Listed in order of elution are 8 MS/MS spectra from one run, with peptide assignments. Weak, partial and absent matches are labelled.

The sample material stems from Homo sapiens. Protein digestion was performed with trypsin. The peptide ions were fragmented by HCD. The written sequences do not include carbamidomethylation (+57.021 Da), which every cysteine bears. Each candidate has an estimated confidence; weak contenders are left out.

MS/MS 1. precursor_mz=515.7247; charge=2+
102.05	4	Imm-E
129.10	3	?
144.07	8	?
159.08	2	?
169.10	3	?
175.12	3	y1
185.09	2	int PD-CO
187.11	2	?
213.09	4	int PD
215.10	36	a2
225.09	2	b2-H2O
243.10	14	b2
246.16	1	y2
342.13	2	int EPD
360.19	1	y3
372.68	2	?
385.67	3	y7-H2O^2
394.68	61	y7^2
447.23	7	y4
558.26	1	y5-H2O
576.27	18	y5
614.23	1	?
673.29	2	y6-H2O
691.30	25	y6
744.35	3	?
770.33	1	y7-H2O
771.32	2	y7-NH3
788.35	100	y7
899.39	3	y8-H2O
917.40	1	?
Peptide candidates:
#1 (+42.01)-AEPDESNAR (prob. 0.99)
Observed mass: 1029.435 Da; Order taken from the database: A1-E2

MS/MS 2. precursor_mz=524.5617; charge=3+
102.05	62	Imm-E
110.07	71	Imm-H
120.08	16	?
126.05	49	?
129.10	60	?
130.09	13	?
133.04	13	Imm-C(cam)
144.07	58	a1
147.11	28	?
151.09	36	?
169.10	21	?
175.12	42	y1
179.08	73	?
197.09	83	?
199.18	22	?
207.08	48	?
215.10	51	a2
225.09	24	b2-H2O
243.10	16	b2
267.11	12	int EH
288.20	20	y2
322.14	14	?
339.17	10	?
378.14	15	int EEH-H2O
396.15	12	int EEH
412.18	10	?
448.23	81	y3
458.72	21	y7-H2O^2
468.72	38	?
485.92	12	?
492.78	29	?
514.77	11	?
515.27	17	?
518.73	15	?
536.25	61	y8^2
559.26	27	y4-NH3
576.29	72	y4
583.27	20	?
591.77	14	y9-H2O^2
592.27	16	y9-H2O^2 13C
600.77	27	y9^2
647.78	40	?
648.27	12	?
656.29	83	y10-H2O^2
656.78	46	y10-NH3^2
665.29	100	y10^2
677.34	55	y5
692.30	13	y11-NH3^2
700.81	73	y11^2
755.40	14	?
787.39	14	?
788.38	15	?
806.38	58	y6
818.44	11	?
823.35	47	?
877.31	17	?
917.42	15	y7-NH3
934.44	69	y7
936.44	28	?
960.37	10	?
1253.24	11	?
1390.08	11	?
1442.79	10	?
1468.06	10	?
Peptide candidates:
#1 (+42.01)-EAEEHQETQCLR (prob. 0.99)
From protein: Retinoic acid receptor responder protein 2 (RARRES2, Q99969); Residues: 126-137; Observed mass: 1570.663 Da; Order taken from the database: none

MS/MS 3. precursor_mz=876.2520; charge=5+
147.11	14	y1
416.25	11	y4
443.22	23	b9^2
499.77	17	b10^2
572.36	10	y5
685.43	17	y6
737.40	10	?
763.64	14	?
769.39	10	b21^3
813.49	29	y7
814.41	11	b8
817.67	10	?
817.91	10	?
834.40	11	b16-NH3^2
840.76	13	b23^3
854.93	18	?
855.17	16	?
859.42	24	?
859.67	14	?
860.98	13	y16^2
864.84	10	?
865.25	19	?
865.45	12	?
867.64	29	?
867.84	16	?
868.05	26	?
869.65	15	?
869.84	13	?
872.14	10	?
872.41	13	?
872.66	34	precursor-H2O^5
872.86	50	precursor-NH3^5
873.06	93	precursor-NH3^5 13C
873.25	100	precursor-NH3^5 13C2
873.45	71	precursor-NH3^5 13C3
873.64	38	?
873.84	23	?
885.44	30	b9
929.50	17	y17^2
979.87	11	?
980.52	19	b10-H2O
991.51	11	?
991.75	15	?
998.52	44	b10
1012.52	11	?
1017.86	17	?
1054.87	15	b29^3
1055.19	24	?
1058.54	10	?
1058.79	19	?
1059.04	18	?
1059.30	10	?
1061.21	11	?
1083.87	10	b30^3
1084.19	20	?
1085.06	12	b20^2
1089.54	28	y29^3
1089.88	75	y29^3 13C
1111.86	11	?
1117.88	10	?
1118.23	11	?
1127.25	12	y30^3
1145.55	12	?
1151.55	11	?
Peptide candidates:
#1 RPSSGISEALISENENKNLEHLTHGGYVESTTLQIRPATK (prob. 0.90)
From protein: Synaptopodin-2 (SYNPO2, Q9UMS6); Residues: 86-125; Observed mass: 4376.224 Da; Order taken from the database: R1-E8, S12-E20, L22-T23, G25-E29, T31-L33, P37-T39

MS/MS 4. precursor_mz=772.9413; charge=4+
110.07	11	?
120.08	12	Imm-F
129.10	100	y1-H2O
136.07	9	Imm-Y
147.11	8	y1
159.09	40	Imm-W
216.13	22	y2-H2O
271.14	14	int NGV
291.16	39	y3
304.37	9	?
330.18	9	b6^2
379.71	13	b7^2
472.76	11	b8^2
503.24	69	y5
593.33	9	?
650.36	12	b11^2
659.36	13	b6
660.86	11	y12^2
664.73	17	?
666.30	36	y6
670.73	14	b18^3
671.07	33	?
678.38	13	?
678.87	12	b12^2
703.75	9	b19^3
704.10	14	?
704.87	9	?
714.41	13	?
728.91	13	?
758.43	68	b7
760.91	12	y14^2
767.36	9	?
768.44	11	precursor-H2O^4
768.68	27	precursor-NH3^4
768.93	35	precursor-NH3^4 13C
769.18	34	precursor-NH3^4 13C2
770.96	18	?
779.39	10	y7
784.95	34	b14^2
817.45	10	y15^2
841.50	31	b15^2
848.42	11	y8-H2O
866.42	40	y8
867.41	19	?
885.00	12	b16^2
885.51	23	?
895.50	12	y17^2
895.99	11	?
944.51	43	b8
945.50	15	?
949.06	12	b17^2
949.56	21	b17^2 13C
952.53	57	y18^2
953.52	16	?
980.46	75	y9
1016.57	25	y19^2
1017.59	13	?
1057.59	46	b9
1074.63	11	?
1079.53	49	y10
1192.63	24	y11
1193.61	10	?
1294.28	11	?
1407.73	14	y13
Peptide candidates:
#1 GRLGFQVWLKNGVILSKLVNSLYPDGSK (prob. 0.99)
From protein: Transgelin (TAGLN, Q01995); Residues: 48-75; Observed mass: 3087.736 Da; Order taken from the database: G1-Q6, P24-D25, G26-S27

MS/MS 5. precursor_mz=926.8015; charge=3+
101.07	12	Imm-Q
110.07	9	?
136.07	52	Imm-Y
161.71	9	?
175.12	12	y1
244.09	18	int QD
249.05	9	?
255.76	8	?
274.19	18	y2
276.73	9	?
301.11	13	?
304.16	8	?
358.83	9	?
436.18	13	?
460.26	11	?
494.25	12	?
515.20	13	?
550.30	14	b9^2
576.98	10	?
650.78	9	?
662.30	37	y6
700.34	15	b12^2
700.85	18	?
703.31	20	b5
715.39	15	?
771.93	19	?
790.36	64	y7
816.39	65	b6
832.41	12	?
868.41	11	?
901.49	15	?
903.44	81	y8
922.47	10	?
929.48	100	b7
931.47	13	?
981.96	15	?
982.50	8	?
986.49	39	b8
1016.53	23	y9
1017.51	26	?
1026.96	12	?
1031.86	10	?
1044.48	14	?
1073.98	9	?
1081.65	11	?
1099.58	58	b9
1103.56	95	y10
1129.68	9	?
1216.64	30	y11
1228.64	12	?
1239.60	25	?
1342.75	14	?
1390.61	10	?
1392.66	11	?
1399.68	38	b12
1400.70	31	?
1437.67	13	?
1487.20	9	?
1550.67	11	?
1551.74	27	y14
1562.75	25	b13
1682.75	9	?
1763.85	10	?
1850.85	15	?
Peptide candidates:
#1 (+42.01)-RNDFQLIGIQDGYLSLLQDSGEVR (prob. 0.99)
From protein: Eukaryotic translation initiation factor 5A-1 (EIF5A, P63241); Residues: 86-109; Observed mass: 2777.383 Da; Order taken from the database: R1-Q5, D11-G12, D19-E22

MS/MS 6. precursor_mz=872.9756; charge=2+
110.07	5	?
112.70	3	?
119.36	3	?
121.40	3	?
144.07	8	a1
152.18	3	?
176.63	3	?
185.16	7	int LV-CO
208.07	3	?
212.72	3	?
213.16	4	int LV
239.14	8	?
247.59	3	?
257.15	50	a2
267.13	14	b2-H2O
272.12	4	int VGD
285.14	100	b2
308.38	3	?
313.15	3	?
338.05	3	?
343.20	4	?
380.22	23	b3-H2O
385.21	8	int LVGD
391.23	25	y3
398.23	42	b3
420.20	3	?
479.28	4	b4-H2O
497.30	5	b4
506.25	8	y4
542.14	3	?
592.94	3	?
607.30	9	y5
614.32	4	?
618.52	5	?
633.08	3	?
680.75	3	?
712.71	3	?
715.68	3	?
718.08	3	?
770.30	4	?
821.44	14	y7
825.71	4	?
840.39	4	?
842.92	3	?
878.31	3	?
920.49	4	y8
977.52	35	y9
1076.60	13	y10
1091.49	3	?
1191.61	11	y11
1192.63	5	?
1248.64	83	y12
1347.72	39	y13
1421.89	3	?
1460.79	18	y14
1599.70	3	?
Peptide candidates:
#1 (+42.01)-EILVGDVGVTITDPFK (prob. 0.99)
From protein: Destrin (DSTN, P60981); Residues: 54-69; Observed mass: 1743.937 Da; Order taken from the database: E1-I2, T10-I11, P14-K16

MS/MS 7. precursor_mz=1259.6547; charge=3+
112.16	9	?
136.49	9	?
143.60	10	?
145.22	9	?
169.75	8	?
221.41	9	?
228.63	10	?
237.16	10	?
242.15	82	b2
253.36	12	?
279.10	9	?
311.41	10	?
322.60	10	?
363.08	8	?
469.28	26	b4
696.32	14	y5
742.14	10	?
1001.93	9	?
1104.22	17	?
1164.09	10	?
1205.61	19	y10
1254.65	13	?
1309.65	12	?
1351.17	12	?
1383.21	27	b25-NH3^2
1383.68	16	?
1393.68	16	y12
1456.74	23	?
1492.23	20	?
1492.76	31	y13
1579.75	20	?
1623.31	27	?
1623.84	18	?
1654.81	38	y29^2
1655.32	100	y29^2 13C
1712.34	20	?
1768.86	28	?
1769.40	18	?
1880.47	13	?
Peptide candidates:
#1 LQLNPTQAFFLLVNQHSM(+15.99)VSVSTPIADIYEQEK (prob. 0.60)
Observed mass: 3775.942 Da

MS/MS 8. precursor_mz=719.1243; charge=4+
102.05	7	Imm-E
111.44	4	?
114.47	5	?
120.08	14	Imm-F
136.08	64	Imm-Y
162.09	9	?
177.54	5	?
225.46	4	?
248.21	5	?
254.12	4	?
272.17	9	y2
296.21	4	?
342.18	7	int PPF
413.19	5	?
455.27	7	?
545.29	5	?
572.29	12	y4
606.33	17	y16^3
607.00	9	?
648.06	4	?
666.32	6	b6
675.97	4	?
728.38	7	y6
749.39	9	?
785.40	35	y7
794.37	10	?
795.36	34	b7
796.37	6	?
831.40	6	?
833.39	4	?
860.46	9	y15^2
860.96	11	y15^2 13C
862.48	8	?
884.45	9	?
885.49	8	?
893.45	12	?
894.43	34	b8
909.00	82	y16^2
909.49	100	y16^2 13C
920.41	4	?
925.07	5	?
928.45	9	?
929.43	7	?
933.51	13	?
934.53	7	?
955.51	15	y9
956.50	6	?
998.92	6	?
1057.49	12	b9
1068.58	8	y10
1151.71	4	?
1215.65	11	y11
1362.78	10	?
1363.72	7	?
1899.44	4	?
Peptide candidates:
#1 AHQN(+0.98)TLEVYPPFLFFLAVGGVYHPR (prob. 0.65)
#2 AHQ(+0.98)NTLEVYPPFLFFLAVGGVYHPR (prob. 0.30)
Localization is not certain.
From protein: Glutathione S-transferase 3, mitochondrial (MGST3, O14880); Residues: 60-84; Observed mass: 2872.468 Da